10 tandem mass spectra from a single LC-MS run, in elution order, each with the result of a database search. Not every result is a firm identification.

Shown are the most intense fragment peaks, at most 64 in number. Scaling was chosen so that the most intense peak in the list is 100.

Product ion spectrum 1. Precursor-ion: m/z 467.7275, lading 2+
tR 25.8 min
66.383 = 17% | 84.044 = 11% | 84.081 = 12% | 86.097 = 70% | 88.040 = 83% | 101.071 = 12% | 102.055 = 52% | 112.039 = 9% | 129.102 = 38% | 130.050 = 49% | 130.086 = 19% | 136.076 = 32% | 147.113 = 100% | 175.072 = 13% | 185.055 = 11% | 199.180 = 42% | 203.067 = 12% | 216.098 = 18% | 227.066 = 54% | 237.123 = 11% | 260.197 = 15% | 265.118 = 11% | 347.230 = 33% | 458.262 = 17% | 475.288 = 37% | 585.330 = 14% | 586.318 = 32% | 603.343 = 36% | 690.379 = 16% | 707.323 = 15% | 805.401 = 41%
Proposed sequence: (ac)-SDSQQSIK, probability 99%
Precursor neutral mass: 933.440 Da
Stretches of unproven order: none
Annotated peaks: 147.11 (y1) | 88.04 (imm(D)) | 86.10 (imm(L/I)) | 227.07 (b2-H2O) | 102.06 (a1) | 130.05 (b1) | 805.40 (y7) | 129.10 (y1-H2O) | 475.29 (y4) | 603.34 (y5) | 347.23 (y3) | 586.32 (y5-NH3) | 130.09 (y1-NH3) | 216.10 (int. SQ) | 458.26 (y4-NH3) | 690.38 (y6) | 260.20 (y2) | 585.33 (y5-H2O) | 175.07 (int. DS-CO) | 84.08 (imm(K-NH3)) | 101.07 (imm(Q)) | 203.07 (int. DS) | 185.06 (int. DS-H2O) | 84.04 (imm(Q-NH3))

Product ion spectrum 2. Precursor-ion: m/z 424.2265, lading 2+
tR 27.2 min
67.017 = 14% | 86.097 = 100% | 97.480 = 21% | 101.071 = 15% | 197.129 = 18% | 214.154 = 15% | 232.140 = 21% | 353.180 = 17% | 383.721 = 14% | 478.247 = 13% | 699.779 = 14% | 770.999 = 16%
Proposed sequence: QLQM(ox)VGR, probability 90%
Precursor neutral mass: 846.438 Da
Stretches of unproven order: Q1-Q3, M4-V5, G6-R7
Annotated peaks: 86.10 (imm(L/I)) | 232.14 (y2) | 353.18 (b3-NH3) | 101.07 (a1) | 214.15 (a2) | 478.25 (y4)

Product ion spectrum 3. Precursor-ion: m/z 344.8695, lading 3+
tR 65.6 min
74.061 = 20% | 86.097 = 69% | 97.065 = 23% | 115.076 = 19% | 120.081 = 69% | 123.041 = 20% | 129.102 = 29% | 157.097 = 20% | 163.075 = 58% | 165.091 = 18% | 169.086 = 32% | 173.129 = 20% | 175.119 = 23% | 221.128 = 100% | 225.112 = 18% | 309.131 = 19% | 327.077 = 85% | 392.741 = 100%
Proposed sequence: not identified
Precursor neutral mass: 1031.587 Da

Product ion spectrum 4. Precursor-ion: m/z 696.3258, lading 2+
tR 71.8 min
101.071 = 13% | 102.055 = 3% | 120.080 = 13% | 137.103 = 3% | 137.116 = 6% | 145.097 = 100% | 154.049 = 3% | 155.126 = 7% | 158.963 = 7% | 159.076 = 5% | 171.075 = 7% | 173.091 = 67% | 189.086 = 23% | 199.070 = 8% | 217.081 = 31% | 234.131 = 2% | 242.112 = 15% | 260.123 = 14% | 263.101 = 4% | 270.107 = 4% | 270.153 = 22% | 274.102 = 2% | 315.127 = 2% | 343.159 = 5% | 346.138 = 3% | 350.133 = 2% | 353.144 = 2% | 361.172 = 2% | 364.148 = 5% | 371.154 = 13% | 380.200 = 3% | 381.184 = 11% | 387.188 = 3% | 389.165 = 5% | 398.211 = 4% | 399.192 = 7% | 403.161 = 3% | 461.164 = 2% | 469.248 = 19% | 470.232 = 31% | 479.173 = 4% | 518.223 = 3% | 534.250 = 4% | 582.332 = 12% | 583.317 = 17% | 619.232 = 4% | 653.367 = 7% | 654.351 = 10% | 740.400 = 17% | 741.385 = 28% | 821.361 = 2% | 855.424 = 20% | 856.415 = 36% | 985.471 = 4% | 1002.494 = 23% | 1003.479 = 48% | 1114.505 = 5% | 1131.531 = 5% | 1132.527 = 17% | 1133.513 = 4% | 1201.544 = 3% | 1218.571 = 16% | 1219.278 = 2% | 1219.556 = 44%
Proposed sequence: not identified
Precursor neutral mass: 1390.637 Da

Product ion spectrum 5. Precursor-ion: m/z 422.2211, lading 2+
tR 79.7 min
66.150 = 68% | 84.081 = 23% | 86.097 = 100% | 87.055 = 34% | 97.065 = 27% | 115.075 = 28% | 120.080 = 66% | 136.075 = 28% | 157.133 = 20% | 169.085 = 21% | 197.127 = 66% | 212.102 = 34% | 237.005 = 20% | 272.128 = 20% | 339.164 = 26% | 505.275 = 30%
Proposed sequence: (pyro)-QLNPNFK, probability 60%
Precursor neutral mass: 842.428 Da
Annotated peaks: 86.10 (imm(L/I)) | 120.08 (imm(F)) | 197.13 (a2) | 212.10 (int. NP) | 87.06 (imm(N)) | 505.28 (y4) | 339.16 (b3) | 84.08 (imm(K-NH3))

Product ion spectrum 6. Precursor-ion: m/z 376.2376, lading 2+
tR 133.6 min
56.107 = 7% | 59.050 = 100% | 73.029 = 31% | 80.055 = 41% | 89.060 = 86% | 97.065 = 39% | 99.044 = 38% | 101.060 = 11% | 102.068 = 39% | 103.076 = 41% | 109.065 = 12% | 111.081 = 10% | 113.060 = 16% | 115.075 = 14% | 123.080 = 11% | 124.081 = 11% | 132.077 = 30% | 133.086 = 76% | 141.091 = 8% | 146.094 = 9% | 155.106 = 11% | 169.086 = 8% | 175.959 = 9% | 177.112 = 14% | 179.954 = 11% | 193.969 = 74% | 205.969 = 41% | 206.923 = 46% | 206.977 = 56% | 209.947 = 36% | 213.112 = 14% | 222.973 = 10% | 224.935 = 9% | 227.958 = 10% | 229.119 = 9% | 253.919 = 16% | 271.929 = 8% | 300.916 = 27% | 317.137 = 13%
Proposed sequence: none found
Precursor neutral mass: 750.461 Da

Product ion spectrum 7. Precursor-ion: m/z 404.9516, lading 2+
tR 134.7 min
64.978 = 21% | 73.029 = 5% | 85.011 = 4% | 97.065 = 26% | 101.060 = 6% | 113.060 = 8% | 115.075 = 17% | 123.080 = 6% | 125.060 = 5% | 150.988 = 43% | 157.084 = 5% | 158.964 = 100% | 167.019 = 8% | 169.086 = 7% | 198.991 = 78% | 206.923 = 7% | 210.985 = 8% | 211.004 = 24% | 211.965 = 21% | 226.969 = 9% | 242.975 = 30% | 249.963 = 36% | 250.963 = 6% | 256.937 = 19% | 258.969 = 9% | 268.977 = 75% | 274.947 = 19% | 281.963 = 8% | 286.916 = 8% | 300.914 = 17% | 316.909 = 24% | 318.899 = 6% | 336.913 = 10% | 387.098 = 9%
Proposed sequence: no confident match
Precursor neutral mass: 807.889 Da

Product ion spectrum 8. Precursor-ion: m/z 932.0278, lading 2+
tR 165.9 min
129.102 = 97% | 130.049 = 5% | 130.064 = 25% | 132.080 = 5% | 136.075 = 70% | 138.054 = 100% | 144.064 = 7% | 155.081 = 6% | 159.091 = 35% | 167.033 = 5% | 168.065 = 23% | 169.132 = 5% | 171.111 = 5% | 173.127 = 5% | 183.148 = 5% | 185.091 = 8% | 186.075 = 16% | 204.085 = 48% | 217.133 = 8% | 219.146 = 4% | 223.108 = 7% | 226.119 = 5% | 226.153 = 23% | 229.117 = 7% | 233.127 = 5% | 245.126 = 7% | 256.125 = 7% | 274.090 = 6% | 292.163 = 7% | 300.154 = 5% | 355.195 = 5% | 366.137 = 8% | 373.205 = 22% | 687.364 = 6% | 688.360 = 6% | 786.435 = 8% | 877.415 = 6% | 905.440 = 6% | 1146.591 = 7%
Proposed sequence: not identified
Precursor neutral mass: 1862.041 Da

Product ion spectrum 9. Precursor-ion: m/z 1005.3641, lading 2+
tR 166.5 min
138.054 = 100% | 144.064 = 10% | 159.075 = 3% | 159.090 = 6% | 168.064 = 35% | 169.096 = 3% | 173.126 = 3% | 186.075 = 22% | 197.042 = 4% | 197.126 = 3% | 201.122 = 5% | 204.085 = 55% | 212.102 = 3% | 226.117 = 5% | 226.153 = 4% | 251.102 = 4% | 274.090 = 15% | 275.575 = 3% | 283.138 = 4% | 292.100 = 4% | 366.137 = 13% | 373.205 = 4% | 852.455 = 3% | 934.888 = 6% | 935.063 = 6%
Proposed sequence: no confident match
Precursor neutral mass: 2008.714 Da

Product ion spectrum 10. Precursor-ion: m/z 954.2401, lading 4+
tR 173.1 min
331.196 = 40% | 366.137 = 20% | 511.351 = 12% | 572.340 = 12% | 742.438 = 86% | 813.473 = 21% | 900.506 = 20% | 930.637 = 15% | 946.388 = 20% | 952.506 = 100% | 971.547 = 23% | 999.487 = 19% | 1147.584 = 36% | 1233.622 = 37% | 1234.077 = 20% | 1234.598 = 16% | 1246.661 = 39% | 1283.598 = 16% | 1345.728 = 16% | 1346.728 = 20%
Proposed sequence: not identified
Precursor neutral mass: 3812.931 Da

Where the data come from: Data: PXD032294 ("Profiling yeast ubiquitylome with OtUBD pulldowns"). Biological source: Saccharomyces cerevisiae. The sample: material: whole cell lysate, affinity pulldown eluate; medium: YPD; time: mid-exponential phase. Enzyme: trypsin. The data come from Q Exactive.